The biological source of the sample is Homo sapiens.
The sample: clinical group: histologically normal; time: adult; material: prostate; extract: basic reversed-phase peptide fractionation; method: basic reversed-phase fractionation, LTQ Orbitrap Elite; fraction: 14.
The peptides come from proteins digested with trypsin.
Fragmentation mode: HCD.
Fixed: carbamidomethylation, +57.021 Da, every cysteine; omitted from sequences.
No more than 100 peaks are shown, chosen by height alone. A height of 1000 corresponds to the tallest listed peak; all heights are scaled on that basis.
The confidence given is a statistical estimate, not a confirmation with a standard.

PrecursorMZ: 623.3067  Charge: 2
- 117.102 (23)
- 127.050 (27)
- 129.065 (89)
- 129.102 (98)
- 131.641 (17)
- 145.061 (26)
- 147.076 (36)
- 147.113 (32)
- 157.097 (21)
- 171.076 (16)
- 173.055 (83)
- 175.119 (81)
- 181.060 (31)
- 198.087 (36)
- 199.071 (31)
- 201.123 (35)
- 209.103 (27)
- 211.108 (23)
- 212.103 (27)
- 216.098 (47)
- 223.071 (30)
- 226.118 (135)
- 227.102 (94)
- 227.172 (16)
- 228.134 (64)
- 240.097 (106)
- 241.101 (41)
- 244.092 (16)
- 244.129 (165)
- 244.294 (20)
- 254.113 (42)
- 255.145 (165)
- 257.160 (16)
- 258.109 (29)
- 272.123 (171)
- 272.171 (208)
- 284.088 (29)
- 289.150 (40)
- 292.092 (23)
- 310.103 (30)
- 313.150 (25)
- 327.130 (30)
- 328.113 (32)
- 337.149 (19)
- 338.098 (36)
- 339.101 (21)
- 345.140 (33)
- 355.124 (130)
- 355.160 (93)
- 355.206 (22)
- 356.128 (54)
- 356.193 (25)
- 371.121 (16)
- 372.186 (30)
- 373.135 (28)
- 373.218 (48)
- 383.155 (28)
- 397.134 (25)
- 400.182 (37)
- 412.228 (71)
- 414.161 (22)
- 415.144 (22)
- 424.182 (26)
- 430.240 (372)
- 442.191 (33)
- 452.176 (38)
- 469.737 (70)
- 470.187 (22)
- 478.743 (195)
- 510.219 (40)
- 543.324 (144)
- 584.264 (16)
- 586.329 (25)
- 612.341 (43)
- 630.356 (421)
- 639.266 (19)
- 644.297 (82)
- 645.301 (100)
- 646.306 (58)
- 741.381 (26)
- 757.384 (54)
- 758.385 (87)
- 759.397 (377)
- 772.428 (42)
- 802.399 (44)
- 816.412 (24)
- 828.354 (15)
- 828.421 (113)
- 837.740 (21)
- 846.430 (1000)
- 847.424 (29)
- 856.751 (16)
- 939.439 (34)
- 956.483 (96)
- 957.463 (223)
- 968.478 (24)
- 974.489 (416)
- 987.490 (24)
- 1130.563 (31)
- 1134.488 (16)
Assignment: N[+0.9840]GVQSESLGTPR
Confidence: 99%
Chemical formula: C50H84N16O21; Calculated mass: 1244.5997 Da; Backbone bonds with an ion: 10 of 11; Protein match: Cysteine-rich secretory protein LCCL domain-containing 2 (CRISPLD2, Q9H0B8); Protein's organism: Homo sapiens; Precursor neutral mass: 1244.599 Da; Stretches of unproven order: N1-G2
What each peak is:
y8	846.430
y6	630.356
y9	974.489
y7	759.397
y4	430.240
y9-NH3	957.463
y2	272.171
y9-H2O++	478.743
b3	272.123
y2-NH3	255.145
a3	244.129
y5	543.324
y8-H2O	828.421
int. GV-CO	129.102
y9-H2O	956.483
b2	173.055
y1	175.119
y4-H2O	412.228
int. VQ	228.134
y3	373.218
int. QS	216.098
y6-H2O	612.341
b3-H2O	254.113
b4	400.182
int. QS-H2O	198.087
int. SL	201.123
int. QSE	345.140
int. QSE-H2O	327.130
a4	372.186
b4-NH3	383.155
a2	145.061
y7-H2O	741.381
y3-NH3	356.193
y3-H2O	355.206
b5-NH3	470.187
int. GV	157.097